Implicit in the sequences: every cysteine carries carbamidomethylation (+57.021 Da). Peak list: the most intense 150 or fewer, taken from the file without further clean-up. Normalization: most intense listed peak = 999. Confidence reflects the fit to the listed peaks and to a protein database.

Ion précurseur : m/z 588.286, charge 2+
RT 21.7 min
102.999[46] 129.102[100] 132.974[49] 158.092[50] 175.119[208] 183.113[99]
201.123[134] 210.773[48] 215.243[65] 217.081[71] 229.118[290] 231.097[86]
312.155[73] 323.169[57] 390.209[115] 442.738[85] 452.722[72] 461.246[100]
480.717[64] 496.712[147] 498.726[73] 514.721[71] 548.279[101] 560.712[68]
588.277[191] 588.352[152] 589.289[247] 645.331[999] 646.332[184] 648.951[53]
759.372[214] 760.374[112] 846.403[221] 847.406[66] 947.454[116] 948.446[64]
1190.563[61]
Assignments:
* 645.331 = y6
* 229.118 = b2
* 846.403 = y8
* 759.372 = y7
* 175.119 = y1
* 646.332 = y6 iso1
* 201.123 = a2
* 947.454 = y9
* 390.209 = y3
* 760.374 = y7 iso1
* 548.279 = y5
* 461.246 = y4
* 312.155 = b3-H2O
* 217.081 = DT internal
* 847.406 = y8 iso1
* 323.169 = y6^2+
* 158.092 = y1-NH3
Peptide call: LDTSNPSASQR
Certainty: very strong
Lower-ranked matches: none in contention
Molecular formula: C46H78N16O20
Calculated mass: 1174.5578 Da
Matched intensity: 63%
Bond coverage: 8 of 10

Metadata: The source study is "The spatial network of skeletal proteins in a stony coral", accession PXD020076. The sample material stems from Stylophora pistillata. Conditions of this sample: material: skeleton (cleaned skeletal powder); treatment: BS3 cross-linking; extract: EDTA-insoluble skeletal organic matrix. The protein sample was treated with trypsin for digestion. The spectra were recorded on Q Exactive HF.